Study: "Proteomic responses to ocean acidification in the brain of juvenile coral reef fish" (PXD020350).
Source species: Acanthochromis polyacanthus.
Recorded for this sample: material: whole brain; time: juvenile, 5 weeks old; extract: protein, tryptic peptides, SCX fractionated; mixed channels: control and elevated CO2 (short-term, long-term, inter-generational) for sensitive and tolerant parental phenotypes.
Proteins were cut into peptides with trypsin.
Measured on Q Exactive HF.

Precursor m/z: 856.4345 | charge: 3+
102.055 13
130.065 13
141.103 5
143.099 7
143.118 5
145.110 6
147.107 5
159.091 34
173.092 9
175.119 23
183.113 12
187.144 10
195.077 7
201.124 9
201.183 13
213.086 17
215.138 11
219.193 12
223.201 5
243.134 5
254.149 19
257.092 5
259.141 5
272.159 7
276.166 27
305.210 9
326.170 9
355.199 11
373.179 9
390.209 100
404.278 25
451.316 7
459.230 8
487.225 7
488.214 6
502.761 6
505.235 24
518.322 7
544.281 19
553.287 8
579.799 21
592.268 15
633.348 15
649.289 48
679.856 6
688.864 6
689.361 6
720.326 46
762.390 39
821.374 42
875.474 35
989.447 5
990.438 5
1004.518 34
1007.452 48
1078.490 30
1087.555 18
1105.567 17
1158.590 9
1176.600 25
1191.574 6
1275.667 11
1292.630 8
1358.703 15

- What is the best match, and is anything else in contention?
  [iTRAQ8plex]-VNDELETAVTLAWTAGSN[Deamidated]NTR [near certain]

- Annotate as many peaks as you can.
  * 102.055 = E immonium
* 159.091 = W immonium
* 173.092 = internal TA
* 175.119 = y1
* 183.113 = internal VT-H2O
* 187.144 = internal TL-CO
* 201.124 = internal VT
* 215.138 = internal TL
* 243.134 = internal EL
* 254.149 = internal TAV-H2O
* 259.141 = y2-NH3
* 272.159 = internal TAV
* 276.166 = y2
* 305.210 = tag ion
* 373.179 = y3-NH3
* 390.209 = y3
* 404.278 = b1
* 487.225 = y4-H2O
* 488.214 = y4-NH3
* 505.235 = y4
* 518.322 = b2
* 592.268 = y5
* 633.348 = b3
* 649.289 = y6
* 720.326 = y7
* 762.390 = b4
* 821.374 = y8
* 875.474 = b5
* 989.447 = y9-H2O
* 1004.518 = b6
* 1007.452 = y9
* 1078.490 = y10
* 1087.555 = b7-H2O
* 1105.567 = b7
* 1158.590 = b8-H2O
* 1176.600 = b8
* 1191.574 = y11
* 1275.667 = b9
* 1292.630 = y12
* 1358.703 = b10-H2O

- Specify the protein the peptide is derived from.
  Non-selective voltage-gated ion channel VDAC3 (A0A3Q1F717), residues 226 to 246 (other genes whose proteins hold it: 4).

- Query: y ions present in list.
  y1, y2, y3, y4, y5, y6, y7, y8, y9, y10, y11 and y12.

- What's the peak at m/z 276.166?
  Identity of m/z 276.166: y2 - the last 2 residues (TR), charge 1+.